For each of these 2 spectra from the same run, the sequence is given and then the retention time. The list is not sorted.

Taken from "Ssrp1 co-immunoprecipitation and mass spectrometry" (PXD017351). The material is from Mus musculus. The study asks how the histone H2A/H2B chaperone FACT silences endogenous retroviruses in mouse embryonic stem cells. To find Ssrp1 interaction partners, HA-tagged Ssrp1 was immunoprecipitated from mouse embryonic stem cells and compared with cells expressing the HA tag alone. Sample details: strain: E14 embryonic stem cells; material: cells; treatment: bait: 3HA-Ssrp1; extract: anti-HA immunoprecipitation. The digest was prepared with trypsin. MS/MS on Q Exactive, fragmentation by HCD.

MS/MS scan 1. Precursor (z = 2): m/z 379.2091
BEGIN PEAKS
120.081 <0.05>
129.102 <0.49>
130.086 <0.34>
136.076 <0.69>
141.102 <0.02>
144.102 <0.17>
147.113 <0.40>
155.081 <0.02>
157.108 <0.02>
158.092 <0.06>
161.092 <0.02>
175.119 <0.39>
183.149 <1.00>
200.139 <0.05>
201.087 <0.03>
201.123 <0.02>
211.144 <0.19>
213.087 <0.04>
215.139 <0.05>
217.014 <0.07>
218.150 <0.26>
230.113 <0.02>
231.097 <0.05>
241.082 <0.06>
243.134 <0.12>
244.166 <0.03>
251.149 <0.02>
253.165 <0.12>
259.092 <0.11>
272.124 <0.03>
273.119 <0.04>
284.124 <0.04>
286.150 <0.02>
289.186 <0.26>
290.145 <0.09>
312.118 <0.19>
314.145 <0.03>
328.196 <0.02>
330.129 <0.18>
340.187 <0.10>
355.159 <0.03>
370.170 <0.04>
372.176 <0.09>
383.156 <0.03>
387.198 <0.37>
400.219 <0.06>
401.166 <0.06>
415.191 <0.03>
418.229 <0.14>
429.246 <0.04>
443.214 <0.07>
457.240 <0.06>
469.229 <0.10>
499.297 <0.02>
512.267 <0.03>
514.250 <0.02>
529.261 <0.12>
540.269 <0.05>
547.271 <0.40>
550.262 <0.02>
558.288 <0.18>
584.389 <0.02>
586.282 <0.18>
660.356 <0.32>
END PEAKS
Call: PIEEAAK
Conf.: very high
Peak identities:
m/z 147.113: y1
m/z 218.150: y2
m/z 289.186: y3
m/z 418.229: y4
m/z 547.271: y5
m/z 660.356: y6
m/z 211.144: b2
m/z 340.187: b3
m/z 469.229: b4
m/z 540.269: b5
m/z 129.102: y1-18
m/z 130.086: y1-17
m/z 200.139: y2-18
m/z 201.123: y2-17
m/z 400.219: y4-18
m/z 529.261: y5-18
m/z 183.149: a2
m/z 512.267: a5
m/z 201.087: internal EA
m/z 215.139: internal IE-28
m/z 231.097: internal EE-28
m/z 241.082: internal EE-18
m/z 243.134: internal IE
m/z 259.092: internal EE
m/z 272.124: internal EAA
m/z 312.118: internal EEA-18
m/z 330.129: internal EEA
m/z 372.176: internal IEE
m/z 401.166: internal EEAA
m/z 443.214: internal IEEA
RT: 12.7 min

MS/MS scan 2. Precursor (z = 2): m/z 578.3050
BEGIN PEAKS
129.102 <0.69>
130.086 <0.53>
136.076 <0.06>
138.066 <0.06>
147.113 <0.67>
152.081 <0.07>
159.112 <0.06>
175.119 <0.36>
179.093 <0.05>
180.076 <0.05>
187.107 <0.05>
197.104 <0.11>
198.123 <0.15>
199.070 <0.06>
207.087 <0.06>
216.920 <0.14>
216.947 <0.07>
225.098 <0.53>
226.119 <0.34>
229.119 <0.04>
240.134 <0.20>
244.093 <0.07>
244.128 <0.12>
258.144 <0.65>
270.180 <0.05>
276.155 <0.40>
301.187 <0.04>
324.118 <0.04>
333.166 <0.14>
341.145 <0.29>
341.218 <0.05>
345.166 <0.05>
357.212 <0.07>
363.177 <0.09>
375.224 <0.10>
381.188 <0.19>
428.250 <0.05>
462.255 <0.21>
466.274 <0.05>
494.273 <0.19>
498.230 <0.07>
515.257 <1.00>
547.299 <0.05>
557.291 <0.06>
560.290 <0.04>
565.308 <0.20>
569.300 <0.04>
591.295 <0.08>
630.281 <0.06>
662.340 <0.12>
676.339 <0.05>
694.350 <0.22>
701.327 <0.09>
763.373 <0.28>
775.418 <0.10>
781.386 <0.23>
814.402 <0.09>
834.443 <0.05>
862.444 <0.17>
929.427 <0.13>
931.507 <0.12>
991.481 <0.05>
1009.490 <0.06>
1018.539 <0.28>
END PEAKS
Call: HSK[Formyl]LAESVEK
Conf.: high
Peak identities:
m/z 147.113: y1
m/z 276.155: y2
m/z 375.224: y3
m/z 462.255: y4
m/z 591.295: y5
m/z 662.340: y6
m/z 775.418: y7
m/z 931.507: y8
m/z 1018.539: y9
m/z 225.098: b2
m/z 381.188: b3
m/z 494.273: b4
m/z 565.308: b5
m/z 694.350: b6
m/z 781.386: b7
m/z 1009.490: b9
m/z 129.102: y1-18
m/z 130.086: y1-17
m/z 258.144: y2-18
m/z 357.212: y3-18
m/z 207.087: b2-18
m/z 363.177: b3-18
m/z 547.299: b5-18
m/z 676.339: b6-18
m/z 763.373: b7-18
m/z 862.444: b8-18
m/z 991.481: b9-18
m/z 197.104: a2
m/z 466.274: a4
m/z 569.300: prec-18^2
m/z 159.112: internal SV-28
m/z 187.107: internal SV
m/z 226.119: internal SK[Formyl]-18
m/z 229.119: internal VE
m/z 244.128: internal SK[Formyl]
m/z 270.180: internal K[Formyl]L
m/z 341.218: internal K[Formyl]LA
m/z 428.250: internal SK[Formyl]LA
RT: 12.9 min